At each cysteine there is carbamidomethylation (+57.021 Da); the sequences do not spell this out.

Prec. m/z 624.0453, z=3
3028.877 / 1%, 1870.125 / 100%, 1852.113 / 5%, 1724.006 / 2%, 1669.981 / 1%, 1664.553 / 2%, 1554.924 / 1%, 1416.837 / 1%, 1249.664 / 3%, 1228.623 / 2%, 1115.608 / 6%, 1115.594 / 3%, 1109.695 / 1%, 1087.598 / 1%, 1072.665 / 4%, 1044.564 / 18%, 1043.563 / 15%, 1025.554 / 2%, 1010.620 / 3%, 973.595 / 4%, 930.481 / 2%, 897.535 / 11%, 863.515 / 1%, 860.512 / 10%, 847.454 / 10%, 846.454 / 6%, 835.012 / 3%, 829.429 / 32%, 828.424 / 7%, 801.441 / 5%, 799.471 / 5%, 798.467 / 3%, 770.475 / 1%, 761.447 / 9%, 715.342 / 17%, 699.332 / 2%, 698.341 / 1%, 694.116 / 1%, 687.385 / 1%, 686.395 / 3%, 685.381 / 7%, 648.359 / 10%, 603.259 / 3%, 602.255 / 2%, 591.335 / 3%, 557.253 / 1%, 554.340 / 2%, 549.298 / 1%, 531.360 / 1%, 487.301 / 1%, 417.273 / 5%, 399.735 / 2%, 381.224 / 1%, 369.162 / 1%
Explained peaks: 591.335: y5; 648.359: y6; 761.447: y7; 381.224: y7^2; 860.512: y8; 973.595: y9; 487.301: y9^2; 1072.665: y10; 554.340: b5; 685.381: b6; 798.467: b7; 399.735: b7^2; 897.535: b8; 1010.620: b9; 1109.695: b10; 1416.837: b13; 1724.006: b16; 770.475: a7; 1870.125: p
Likeliest peptide: RLLGNMIVIVLGHHLGK
Confidence: very high
Not ruled out: none
Mods: none
Elemental formula: C85H148N26O19S
Bonds covered: 10 of 16
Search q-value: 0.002
Precursor neutral mass: 1869.114 Da

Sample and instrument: The sample material stems from Mus musculus. The sample: material: kidney. The protease here was trypsin. The spectra were recorded on timsTOF Pro. Where isotope peaks gave a fragment's charge, it was converted to its singly charged m/z.